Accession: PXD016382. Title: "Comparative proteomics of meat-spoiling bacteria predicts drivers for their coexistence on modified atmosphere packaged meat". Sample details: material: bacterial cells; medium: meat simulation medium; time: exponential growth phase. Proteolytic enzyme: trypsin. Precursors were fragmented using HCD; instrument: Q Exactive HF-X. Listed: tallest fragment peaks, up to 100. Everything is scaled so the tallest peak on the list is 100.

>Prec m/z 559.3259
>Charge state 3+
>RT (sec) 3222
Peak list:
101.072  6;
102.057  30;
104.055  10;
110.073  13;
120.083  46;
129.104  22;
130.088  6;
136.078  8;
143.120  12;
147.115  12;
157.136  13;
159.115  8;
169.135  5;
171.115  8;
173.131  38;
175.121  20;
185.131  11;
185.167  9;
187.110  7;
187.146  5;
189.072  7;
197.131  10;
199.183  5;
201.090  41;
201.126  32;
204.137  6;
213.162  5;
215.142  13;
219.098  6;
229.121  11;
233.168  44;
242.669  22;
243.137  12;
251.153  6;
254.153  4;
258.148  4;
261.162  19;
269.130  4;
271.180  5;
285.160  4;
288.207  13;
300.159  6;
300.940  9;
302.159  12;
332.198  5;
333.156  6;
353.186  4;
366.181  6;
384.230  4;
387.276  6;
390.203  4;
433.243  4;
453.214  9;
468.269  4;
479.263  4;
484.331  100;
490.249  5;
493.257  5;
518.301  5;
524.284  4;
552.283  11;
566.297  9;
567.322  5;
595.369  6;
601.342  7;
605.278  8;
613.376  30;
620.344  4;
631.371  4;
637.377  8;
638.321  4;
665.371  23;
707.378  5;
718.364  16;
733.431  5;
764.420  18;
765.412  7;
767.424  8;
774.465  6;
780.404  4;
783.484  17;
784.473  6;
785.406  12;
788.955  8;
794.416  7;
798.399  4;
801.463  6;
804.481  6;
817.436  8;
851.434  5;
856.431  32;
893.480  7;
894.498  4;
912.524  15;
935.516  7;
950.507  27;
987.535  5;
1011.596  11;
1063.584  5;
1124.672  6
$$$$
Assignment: VSDLHLVEGIEPVLR
Assignment confidence: 99%
PTMs: none
Elemental formula: C75H126N20O23
Theoretical neutral mass: 1674.9305 Da
Mass error: +15.1 ppm
Matched intensity: 37%
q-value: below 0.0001
Residues whose order the peaks leave open: D3-L4
Ion assignments:
175.12,y1
288.21,y2
387.28,y3
484.33,y4
242.67,y4²⁺
613.38,y5
783.48,y7
912.52,y8
1011.60,y9
1124.67,y10
631.37,y11²⁺
788.96,y14²⁺
187.11,b2
552.28,b5
665.37,b6
893.48,b8
950.51,b9
1063.58,b10
271.18,y2-NH3
595.37,y5-H2O
159.12,a2
637.38,a6
300.16,EGI internal
366.18,DLH internal
453.21,SDLH internal
479.26,DLHL internal
102.06,immonium E
110.07,immonium H